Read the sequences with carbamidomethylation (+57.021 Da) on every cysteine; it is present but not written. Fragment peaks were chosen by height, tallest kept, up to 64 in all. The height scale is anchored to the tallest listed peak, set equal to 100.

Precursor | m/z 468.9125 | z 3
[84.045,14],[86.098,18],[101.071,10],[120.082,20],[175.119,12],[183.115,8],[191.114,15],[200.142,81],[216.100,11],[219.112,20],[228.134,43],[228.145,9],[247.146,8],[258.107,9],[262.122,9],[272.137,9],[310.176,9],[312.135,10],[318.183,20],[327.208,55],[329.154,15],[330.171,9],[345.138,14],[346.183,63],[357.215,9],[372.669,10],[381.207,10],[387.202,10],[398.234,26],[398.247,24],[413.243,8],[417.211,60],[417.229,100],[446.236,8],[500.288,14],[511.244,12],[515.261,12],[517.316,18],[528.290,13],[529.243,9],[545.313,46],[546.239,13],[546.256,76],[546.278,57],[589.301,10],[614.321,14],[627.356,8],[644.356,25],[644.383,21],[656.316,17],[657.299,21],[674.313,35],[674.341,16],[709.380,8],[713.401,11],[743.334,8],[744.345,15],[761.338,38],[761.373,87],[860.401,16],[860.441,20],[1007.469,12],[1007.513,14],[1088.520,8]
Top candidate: NLVAFVSQEAGNR
Estimated confidence: 0.99
Runners-up: none in contention
PTMs: none
Theoretical neutral mass: 1403.7157 Da
Share of listed intensity explained: 54%
Bonds covered: 9 of 12
Source protein: Proteasome assembly chaperone 3 (PSMG3, Q9BT73)
Taxon: Homo sapiens
Measured neutral mass: 1403.716 Da
Stretches of unproven order: N1-L2, E9-A10, G11-N12
Marked peaks: 175.119 -> y1 | 346.183 -> y3 | 546.256 -> y5 | 674.313 -> y6 | 589.301 -> y11++ | 228.134 -> b2 | 327.208 -> b3 | 398.234 -> b4 | 545.313 -> b5 | 644.383 -> b6 | 272.137 -> y2-NH3 | 329.154 -> y3-NH3 | 529.243 -> y5-NH3 | 656.316 -> y6-H2O | 657.299 -> y6-NH3 | 743.334 -> y7-H2O | 372.669 -> y7-NH3++ | 310.176 -> b3-NH3 | 381.207 -> b4-NH3 | 528.290 -> b5-NH3 | 627.356 -> b6-NH3 | 713.401 -> b7-H2O | 200.142 -> a2 | 517.316 -> a5 | 216.100 -> int. SQ | 219.112 -> int. AF | 247.146 -> int. FV | 258.107 -> int. QE | 318.183 -> int. VAF | 345.138 -> int. SQE | 84.045 -> E-H2O immonium | 86.098 -> L/I immonium | 101.071 -> Q immonium | 120.082 -> F immonium

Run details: Organism(s): Homo sapiens. The sample: material: induced pluripotent stem cells; strain: 32R1-P32. The protease here was trypsin. The instrument was TripleTOF 5600.